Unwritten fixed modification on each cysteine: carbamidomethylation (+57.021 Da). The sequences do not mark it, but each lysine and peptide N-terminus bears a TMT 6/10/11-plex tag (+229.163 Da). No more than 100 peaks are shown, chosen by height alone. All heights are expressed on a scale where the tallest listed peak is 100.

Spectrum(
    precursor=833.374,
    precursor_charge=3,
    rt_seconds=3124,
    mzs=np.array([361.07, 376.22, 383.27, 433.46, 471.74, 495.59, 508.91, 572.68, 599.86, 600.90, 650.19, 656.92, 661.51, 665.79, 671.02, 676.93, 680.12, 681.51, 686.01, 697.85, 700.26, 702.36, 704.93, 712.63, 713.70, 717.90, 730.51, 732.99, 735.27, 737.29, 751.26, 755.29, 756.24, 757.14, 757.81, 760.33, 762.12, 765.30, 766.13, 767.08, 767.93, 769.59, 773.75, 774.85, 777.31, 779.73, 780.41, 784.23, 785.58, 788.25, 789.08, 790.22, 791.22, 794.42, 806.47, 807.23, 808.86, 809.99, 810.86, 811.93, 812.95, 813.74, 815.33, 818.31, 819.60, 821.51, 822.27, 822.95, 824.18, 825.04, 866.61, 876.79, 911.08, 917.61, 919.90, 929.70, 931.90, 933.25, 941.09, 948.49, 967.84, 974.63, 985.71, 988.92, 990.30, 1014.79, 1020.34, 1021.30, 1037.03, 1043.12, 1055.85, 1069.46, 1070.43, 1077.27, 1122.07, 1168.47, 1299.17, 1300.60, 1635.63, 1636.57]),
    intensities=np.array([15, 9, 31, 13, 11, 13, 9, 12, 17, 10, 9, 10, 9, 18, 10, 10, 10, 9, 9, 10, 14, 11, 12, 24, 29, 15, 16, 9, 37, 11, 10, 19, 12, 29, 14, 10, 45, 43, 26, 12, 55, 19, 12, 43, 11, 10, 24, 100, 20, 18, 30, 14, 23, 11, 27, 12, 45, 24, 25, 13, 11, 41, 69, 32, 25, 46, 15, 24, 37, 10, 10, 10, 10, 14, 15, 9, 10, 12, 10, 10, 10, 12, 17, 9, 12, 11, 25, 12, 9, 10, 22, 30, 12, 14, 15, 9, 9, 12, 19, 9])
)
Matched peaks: 361.07 [y3]; 765.30 [y7]; 383.27 [y7^2+]; 967.84 [y19^2+]; 704.93 [b12^2+]; 824.18 [b14^2+]; 1069.46 [b19^2+]; 774.85 [b14-98^2+]; 818.31 [b15-98^2+]; 766.13 [y7 isotope]
Proposed sequence: CSSLGNAASSEDT[Phospho]GSPPPIADR
Probability correct: 50%
Other possibilities: CSSLGNAASSEDTGS[Phospho]PPPIADR, probability 25%; CSSLGNAASS[Phospho]EDTGSPPPIADR, probability 10%
The site of the modification is ambiguous.
Protein match: Histidine protein methyltransferase 1 homolog (Mettl18, Q9CZ09)
Location: 53-74
Taxon: Mus musculus
Measured neutral mass: 2497.100 Da

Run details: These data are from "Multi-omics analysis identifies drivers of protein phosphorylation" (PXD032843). The material is from Mus musculus. Recorded for this sample: strain: Collaborative Cross strains (mixed in multiplex); material: liver; treatment: fasted 6 hours; extract: Fe-NTA phosphopeptide enrichment; multiplexed samples: male and female mice of 58 Collaborative Cross strains plus pooled reference. The proteins were cleaved with trypsin. Fragmentation was done with CID. Fragment tolerance: 0.5 m/z.